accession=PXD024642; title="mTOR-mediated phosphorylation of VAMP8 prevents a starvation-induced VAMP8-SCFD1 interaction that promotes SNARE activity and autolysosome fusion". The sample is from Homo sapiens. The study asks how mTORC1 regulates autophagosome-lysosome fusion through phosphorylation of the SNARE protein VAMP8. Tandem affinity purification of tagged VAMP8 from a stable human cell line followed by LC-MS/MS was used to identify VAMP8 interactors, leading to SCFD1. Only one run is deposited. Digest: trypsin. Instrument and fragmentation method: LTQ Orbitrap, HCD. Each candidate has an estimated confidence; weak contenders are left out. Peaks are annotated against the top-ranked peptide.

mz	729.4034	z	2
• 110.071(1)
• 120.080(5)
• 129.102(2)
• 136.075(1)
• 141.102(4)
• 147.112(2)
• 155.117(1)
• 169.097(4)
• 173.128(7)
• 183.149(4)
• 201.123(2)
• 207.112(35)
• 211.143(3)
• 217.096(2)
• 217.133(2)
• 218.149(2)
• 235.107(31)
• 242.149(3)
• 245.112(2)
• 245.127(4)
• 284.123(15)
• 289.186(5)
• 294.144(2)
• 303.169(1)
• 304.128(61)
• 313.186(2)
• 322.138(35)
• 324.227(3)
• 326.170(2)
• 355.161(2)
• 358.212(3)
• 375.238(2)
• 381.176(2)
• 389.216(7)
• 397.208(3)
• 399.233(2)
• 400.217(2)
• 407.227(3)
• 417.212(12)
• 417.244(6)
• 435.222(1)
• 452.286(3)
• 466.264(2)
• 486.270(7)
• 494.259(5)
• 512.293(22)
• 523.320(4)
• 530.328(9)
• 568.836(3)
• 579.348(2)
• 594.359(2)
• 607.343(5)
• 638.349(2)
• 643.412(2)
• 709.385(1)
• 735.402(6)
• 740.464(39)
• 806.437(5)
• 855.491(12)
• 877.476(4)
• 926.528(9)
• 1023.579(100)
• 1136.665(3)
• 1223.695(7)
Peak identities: {"y10": 1023.579, "b3-H2O": 304.128, "y7": 740.464, "b3": 322.138, "a2": 207.112, "b2": 235.107, "y10++": 512.293, "internal-PAD": 284.123, "b4-H2O": 417.212, "y8": 855.491, "y9": 926.528, "y5": 530.328, "y12": 1223.695, "y4": 417.244, "internal-PADPIL": 607.343, "y3": 289.186, "internal-PADPI": 494.259, "immonium F": 120.080, "internal-PA": 169.097, "internal-PA-CO": 141.102, "internal-LP-CO": 183.149, "internal-PILQA": 523.320, "internal-PIL": 324.227, "y11": 1136.665, "internal-LP": 211.143, "y11++": 568.836, "a4": 407.227, "internal-PILQ": 452.286, "internal-LQ": 242.149, "internal-LPAD": 397.208, "b2-H2O": 217.096, "y2": 218.149, "y4-NH3": 400.217, "y2-NH3": 201.123, "internal-LQA": 313.186, "a3": 294.144, "internal-DPI": 326.170, "y1-H2O": 129.102, "y1": 147.112, "internal-PILQAA": 594.359, "y6": 643.412, "internal-PADP": 381.176, "y4-H2O": 399.233, "b4": 435.222}
Best candidate: SFSLPADPILQAAK
Match probability: 99%
Modified residues: none
Chemical formula: C67H108N16O20
Precursor error: -0.2 ppm
Bond coverage: 12 of 13
Species: Homo sapiens
Measured neutral mass: 1456.792 Da
Order not shown by the fragments: S1-F2